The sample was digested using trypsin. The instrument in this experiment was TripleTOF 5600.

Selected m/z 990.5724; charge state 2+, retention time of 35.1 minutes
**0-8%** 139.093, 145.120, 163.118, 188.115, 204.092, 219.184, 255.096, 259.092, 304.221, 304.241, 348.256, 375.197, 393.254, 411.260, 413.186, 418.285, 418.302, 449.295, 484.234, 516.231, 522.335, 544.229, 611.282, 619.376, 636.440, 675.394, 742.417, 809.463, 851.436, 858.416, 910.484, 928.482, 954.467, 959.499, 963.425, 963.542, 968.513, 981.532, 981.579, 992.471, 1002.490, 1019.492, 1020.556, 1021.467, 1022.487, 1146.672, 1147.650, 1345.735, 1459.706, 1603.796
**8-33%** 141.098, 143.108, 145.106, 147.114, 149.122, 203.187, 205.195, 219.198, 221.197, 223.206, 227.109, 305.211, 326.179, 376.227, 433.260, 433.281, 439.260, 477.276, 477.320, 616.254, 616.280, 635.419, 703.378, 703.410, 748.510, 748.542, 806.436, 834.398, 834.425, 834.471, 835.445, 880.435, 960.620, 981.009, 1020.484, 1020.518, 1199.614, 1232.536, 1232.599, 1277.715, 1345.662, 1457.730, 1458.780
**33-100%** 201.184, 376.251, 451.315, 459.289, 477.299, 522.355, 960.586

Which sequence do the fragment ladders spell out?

For precursor m/z 990.5724 and charge 2+: neutral mass 1979.130 Da.

The y ions, taken from the C-terminus, build up from water plus a proton (19.018):
y1 451.315: +432.297 = K(+304.21)
y2 522.355: +71.040 = A
y4 748.510: +226.155 = a mass that would fit L/I + L/I
y6 960.586: +212.076 = a mass that would fit D + P
y7 1146.672: +186.086 = W
y8 1277.715: +131.043 = M
How far from the last y ion to MH+? 702.42 = unidentified residues

b series from the N-terminal end, starting value H+ (1.007):
b1 376.251: +375.244 = A with the terminal +304.21
b2 477.299: +101.048 = T
b4 703.378: +226.079 = a mass that would fit E + P
b5 834.425: +131.047 = M
b6 1020.518: +186.093 = W
b8 1232.599: +212.081 = a mass that would fit D + P
b10 1458.780: +226.181 = a mass that would fit L/I + L/I
Going from the last b ion to the whole peptide (MH+ minus water): 503.35 = a mass that would fit A + K(+304.21)

Reading, N- to C-terminus: (+304.21)-AT[226.079]MW[212.081][226.181]AK(+304.21) (unresolved stretches are given as masses).

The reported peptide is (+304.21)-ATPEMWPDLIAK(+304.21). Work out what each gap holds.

The gap of 226.079 is PE, calculated 226.095.
The gap of 212.081 is PD, calculated 212.080.
The gap of 226.181 is LI, calculated 226.168.
Calculated mass 1979.101 Da; observed 1979.130 Da.

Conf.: confident
Interpreted peaks: b_1 376.25 | y_1 451.32 | b_2 477.30 | y_6 960.59 | y_2 522.36 | b_2-H2O 459.29 | b_6 1020.52 | b_8 1232.60 | b_5 834.43 | y_4 748.51 | cleaved tag 305.21 | b_4 703.38 | b_9 1345.66 | b_10 1458.78 | a_5 806.44 | y_8 1277.72 | y_7 1146.67 | prec-H2O++ 981.53 | a_1 348.26 | a_4 675.39 | b_6-H2O 1002.49 | a_2 449.30